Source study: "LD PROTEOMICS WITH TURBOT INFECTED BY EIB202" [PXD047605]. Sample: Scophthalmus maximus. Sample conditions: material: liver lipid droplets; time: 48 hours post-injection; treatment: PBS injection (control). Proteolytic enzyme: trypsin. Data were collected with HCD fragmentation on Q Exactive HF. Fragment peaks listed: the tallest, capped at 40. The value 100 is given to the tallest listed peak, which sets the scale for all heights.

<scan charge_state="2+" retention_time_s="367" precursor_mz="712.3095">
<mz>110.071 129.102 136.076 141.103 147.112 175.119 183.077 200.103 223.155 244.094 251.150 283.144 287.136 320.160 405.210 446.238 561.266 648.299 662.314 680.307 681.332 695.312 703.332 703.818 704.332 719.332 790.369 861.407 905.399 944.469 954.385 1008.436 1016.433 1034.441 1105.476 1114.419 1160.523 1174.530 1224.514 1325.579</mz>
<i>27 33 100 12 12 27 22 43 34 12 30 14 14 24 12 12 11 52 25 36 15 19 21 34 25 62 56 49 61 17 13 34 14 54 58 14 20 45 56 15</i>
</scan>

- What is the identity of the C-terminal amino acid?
  Arginine [R].

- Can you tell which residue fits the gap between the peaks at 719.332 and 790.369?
  It works out to 71.037, which fits alanine (A) (residue mass 71.037).

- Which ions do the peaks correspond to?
  y_1 = 175.12, y_4 = 446.24, y_5 = 561.27, y_6 = 648.30, y_7 = 719.33, y_8 = 790.37, y_9 = 861.41, y_10 = 1008.44, y_12 = 1224.51, b_2 = 200.10, b_3 = 287.14, y_12-CH4SO = 1160.52, b_2-NH3 = 183.08, prec-CH4SO++ = 680.31

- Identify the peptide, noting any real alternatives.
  {"AQSEM(ox)AAASDEAAR": 0.99}